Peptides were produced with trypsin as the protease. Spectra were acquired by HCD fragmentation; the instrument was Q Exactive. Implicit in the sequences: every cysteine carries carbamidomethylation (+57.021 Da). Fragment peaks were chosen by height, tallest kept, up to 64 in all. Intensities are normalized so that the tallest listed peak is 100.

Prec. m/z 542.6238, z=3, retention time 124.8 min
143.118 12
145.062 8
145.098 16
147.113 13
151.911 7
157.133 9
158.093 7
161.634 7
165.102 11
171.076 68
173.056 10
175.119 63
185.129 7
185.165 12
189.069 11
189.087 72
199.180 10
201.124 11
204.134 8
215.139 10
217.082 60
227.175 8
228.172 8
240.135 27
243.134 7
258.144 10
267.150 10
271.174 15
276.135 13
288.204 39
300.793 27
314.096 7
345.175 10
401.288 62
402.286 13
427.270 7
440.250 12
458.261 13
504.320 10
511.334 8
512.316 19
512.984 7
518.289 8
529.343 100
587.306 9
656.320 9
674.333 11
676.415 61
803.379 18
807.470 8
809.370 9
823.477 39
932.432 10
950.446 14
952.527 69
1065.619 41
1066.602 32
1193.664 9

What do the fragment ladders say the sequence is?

The neutral mass is 1624.850 Da for the 3+ precursor at m/z 542.6238.

y ladder, starting at 19.018 for water plus a proton, read from the C-terminus:
y1 175.119: +156.101 = R
y2 288.204: +113.085 = L/I
y3 401.288: +113.084 = L/I
y4 529.343: +128.055 = Q
y5 676.415: +147.072 = F
y6 823.477: +147.062 = F
y7 952.527: +129.050 = E
y8 1065.619: +113.092 = L/I
From the last y ion to the intact peptide (MH+): 560.24 = a stretch that the mass alone does not identify

Take a proton (1.007) as the start and read the b series from the N-terminus:
b2 217.082: +216.075 = a gap that could be D + T, or E + S
b ion 674.333: +457.251 = a stretch that the mass alone does not identify
b ion 803.379: +129.046 = E
b ion 950.446: +147.067 = F

Given the precursor mass, the b ion at 217.082 and the y ion at 1065.619 break bonds that are 344.16 apart: a stretch that the mass alone does not identify

Result: [216.075][344.16]LEFFQLLR, incomplete where a mass is shown. Each L may be isoleucine.

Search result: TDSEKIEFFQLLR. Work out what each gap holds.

216.075: TD, 216.075 by calculation
344.16: SEK, 344.170 by calculation
Total: 1624.846 Da calculated, 1624.850 Da from the precursor.

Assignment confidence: 99%
Ion assignments:
158.093,y1-NH3
175.119,y1
189.087,a2
199.180,internal LL-CO
215.139,internal IE-CO
217.082,b2
227.175,internal LL
240.135,internal EK-H2O
243.134,internal IE
258.144,internal EK
271.174,y2-NH3
276.135,internal FQ
288.204,y2
345.175,internal SEK
401.288,y3
458.261,internal SEKI
511.334,y4-H2O
512.316,y4-NH3
529.343,y4
656.320,b6-H2O
674.333,b6
676.415,y5
803.379,b7
823.477,y6
932.432,b8-H2O
950.446,b8
952.527,y7
1065.619,y8